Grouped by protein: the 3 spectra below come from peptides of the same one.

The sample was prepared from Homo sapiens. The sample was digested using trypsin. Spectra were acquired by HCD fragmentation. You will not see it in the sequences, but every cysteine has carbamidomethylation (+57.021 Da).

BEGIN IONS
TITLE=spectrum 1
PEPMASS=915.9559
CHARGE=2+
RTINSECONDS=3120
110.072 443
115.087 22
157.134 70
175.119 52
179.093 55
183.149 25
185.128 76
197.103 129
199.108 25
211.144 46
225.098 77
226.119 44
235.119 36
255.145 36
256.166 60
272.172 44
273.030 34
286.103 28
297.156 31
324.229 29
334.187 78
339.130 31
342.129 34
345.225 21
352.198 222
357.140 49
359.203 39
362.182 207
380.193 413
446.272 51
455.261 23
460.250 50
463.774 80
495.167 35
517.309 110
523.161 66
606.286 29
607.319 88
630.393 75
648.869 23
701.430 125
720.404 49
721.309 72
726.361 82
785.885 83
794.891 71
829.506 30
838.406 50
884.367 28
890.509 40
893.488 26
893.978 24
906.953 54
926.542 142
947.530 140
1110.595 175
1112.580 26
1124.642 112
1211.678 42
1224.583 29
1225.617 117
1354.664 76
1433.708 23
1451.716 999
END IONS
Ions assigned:
175.119: y1 +R
272.172: y2 +P
359.203: y3 +S
460.250: y4 +T
607.319: y5 +F
720.404: y6 +I
890.509: y8 +GL
947.530: y9 +G
1110.595: y10 +Y
1225.617: y11 +D
1354.664: y12 +E
1451.716: y13 +P
726.361: y13^2
794.891: y14^2 +H
838.406: y15^2 +S
380.193: b3 +[Acetyl]-LSH
606.286: b5 +PE
721.309: b6 +D
1224.583: b11
255.145: y2-17
1433.708: y13-18
785.885: y14-18^2
362.182: b3-18
352.198: a3
906.953: prec-18^2
197.103: int. SH-28
225.098: int. SH
235.119: int. HP
342.129: int. PED
110.072: imm H
Candidates: {"[Acetyl]-LSHPEDYGGLIFTSPR": "confident, 99%"}

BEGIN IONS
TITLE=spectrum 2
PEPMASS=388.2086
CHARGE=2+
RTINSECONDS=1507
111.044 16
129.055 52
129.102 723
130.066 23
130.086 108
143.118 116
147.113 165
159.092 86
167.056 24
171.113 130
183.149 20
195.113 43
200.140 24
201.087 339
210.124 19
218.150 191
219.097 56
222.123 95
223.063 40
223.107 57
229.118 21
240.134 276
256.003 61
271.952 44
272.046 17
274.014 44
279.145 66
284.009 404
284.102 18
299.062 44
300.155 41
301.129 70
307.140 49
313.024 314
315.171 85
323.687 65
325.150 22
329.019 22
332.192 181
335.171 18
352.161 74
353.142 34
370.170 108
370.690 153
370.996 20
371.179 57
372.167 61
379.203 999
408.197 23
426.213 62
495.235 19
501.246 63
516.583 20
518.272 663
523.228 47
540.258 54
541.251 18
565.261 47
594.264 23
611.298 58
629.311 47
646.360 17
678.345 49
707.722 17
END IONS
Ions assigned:
147.113: y1 +K
218.150: y2 +A
332.192: y3 +N
518.272: y4 +W
646.360: y5 +K
323.687: y5^2
129.102: y1-18
130.086: y1-17
200.140: y2-18
501.246: y4-17
240.134: b2-18
426.213: b3-18
540.258: b4-18
611.298: b5-18
379.203: prec-18^2
301.129: int. WN
372.167: int. WNA
159.092: imm W
Candidates: {"EKWNAK": "confident, 99%"}

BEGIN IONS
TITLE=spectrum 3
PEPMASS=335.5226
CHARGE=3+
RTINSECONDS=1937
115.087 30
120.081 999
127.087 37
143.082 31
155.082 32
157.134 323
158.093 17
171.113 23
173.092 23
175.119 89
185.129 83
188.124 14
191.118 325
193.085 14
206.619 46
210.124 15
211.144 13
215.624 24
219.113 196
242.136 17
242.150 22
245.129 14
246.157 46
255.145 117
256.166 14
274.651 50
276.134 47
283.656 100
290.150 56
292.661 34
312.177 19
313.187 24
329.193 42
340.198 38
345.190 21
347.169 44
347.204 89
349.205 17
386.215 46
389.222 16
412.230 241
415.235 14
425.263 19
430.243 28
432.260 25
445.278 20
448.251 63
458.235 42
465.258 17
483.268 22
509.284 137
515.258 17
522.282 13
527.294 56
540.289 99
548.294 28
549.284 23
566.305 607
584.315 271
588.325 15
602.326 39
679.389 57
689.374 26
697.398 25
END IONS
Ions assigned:
175.119: y1 +R
246.157: y2 +A
347.204: y3 +T
448.251: y4 +T
602.326: y6 +GP
219.113: b2 +FA
290.150: b3 +A
158.093: y1-17
329.193: y3-18
430.243: y4-18
215.624: y4-18^2
527.294: y5-18
584.315: y6-18
292.661: y6-18^2
697.398: y7-18
349.205: y7-18^2
191.118: a2
115.087: int. AA-28
127.087: int. GP-28
143.082: int. AA
155.082: int. GP
157.134: int. AI-28
171.113: int. IG
173.092: int. TA
185.129: int. AI
242.150: int. AIG
256.166: int. AAI
313.187: int. AAIG
120.081: imm F
Candidates: {"FAAIGPTTAR": "confident, 99%"}

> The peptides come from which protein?
Uroporphyrinogen-III synthase (Mgu, P10746).

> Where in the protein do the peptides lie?
LSHPEDYGGLIFTSPR (50-65), EKWNAK (89-94), FAAIGPTTAR (221-230).

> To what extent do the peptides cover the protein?
32 of 265 residues; coverage 12%.